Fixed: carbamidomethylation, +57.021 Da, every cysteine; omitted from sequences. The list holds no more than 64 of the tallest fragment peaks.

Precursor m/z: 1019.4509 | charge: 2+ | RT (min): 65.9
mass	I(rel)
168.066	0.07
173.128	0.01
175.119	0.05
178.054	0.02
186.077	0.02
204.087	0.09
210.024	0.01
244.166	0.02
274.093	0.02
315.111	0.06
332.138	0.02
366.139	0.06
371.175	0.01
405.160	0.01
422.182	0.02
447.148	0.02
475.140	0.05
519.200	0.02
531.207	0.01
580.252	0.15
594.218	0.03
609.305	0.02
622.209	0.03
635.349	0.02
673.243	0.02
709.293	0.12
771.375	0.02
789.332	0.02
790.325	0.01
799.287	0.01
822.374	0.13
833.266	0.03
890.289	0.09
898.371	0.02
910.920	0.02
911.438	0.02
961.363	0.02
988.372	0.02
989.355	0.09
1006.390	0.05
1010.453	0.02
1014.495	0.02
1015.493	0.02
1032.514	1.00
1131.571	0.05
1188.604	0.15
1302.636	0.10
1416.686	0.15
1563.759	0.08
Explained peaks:
175.12: y1 +R
422.18: y3 +SC
580.25: y5 +GT
709.29: y6 +E
822.37: y7 +L
1032.51: y9 +PI
1131.57: y10 +V
1188.60: y11 +G
1302.64: y12 +N
1416.69: y13 +N
1563.76: y14 +F
910.92: y16^2 +PC
315.11: b3 +CGP
475.14: b4 +C
622.21: b5 +F
1006.39: b9
405.16: y3-NH3
1014.50: y9-H2O
1015.49: y9-NH3
833.27: b7-NH3
890.29: b8-NH3
988.37: b9-H2O
989.36: b9-NH3
447.15: a4
594.22: a5
1010.45: p-H2O^2
519.20: internal PCFN
Sequence: CGPCFNNGVPILEGTSCR - 0.99
Mods: only the fixed ones
Formula: C83H132N26O28S3
Mass error: +0.3 ppm
Matched intensity: 82%
Backbone bonds with an ion: 13 of 17
Species: Homo sapiens

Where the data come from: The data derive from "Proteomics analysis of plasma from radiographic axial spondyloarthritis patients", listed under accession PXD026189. The sample derives from Homo sapiens. Sample conditions: material: depleted plasma; treatment: adalimumab; clinical group: axial spondyloarthritis, non-responder. The proteins underwent trypsin digestion. The experiment used Q Exactive HF as its mass spectrometer.